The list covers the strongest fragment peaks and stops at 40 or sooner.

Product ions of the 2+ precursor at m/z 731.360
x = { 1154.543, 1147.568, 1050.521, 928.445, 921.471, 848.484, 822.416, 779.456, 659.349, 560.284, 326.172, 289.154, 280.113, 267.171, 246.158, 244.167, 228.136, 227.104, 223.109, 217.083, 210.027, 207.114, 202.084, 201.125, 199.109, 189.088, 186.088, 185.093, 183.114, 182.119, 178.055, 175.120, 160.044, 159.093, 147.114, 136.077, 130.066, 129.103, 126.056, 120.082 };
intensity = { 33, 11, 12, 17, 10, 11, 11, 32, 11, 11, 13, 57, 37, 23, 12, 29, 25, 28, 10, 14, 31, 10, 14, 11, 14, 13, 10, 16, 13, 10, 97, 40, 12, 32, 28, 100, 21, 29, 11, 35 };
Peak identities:
- imm F, 120.082
- y2, 244.167
- y1-H2O, 129.103
- y1, 147.114
- b2, 228.136
- y9, 1050.521
- y10, 1147.568
- y8, 921.471
Suggested sequence: LNSPEETAFQTPK - 90%
Modifications: none
Elemental formula: C64H100N16O23
Explained intensity: 19%
Bonds covered: 6 of 12
Protein's organism: Homo sapiens
Measured neutral mass: 1460.705 Da

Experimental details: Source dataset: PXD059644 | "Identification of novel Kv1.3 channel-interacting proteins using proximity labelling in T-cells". The sample analysed here came from Homo sapiens. Proximity-labelling proteomics to find proteins interacting with the Kv1.3 potassium channel in Jurkat T cells. TurboID was fused to the N or C terminus of Kv1.3, or to a C-terminal fusion lacking the PDZ-binding motif, and stably expressed. Biotinylated proteins (streptavidin pull-down) and whole-cell proteomes were compared with untransduced control cells (n=3 per group). Proteins were proteolysed with trypsin. Acquired on Q Exactive. Charge deconvolution was applied to those fragments whose charge was readable.